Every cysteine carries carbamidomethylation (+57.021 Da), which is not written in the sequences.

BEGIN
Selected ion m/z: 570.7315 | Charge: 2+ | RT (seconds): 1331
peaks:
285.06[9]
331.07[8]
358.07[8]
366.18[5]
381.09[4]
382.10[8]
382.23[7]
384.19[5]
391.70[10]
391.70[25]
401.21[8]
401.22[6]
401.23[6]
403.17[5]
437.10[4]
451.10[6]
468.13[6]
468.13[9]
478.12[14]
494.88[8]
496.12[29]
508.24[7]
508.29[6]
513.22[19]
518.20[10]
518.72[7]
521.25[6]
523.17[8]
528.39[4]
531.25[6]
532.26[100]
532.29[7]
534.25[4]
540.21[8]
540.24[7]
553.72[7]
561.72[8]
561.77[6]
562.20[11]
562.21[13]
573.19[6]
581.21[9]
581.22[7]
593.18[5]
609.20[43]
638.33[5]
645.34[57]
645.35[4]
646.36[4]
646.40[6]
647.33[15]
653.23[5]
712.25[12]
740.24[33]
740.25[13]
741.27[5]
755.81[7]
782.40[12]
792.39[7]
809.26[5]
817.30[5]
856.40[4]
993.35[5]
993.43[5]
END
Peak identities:
m/z 331.07: a2
m/z 384.19: y3-NH3
m/z 391.70: y6 2+
m/z 401.22: y3
m/z 468.13: a3
m/z 478.12: b3-H2O
m/z 496.12: b3
m/z 513.22: y7 2+
m/z 532.26: y4
m/z 561.72: precursor-H2O 2+
m/z 562.21: precursor-NH3 2+
m/z 581.22: a4
m/z 609.20: b4
m/z 645.34: y5
m/z 740.25: b5
m/z 782.40: y6
Rank 1: DY(ph)HLMPER
Chance of being right: 99%
Modifications: phosphorylation on Y2; Calculated monoisotopic mass: 1139.4471 Da; Explained intensity: 51%; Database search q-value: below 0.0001; Protein: Kelch-like protein 18 (KLHL18, O94889); Residues: 262-269; Neutral mass: 1139.448 Da; Order not fixed by the main ion series: P6-R8

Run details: The origin of the sample is Homo sapiens. Experimental condition: strain: HEK293T; material: cell lysate; extract: TiO2 phosphopeptide enrichment. Peptides were generated by digestion with trypsin.